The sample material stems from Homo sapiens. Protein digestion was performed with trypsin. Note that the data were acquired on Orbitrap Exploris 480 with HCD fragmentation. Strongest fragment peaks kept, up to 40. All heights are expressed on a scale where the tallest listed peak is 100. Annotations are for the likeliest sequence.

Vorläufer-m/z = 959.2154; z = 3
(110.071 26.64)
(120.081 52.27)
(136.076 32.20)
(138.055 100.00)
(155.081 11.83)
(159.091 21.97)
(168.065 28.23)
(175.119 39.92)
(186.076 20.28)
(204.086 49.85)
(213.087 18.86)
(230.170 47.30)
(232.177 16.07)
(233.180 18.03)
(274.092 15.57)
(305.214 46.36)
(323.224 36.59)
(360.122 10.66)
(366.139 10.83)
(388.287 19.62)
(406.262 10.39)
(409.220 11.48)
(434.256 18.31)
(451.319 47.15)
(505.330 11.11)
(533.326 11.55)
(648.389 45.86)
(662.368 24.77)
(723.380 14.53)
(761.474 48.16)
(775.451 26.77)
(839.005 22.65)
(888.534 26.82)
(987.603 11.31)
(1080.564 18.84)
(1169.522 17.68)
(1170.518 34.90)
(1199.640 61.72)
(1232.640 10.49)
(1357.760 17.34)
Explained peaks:
1199.640: y(11)
120.081: imm. F
305.214: intact tag
175.119: y(1)
888.534: b(5)
775.451: b(4)
662.368: b(3)
839.005: b(9)²⁺
434.256: b(1)
533.326: b(2)
409.220: y(4)-NH3
987.603: b(6)
505.330: a(2)
406.262: a(1)
Leading candidate: (+304.21)-EVELIVQEK(+304.21)PFTVEISPGPR
Assignment confidence: 0.90
Error: -3.8 ppm | Share of listed intensity explained: 34% | Cleavages seen: 8 of 19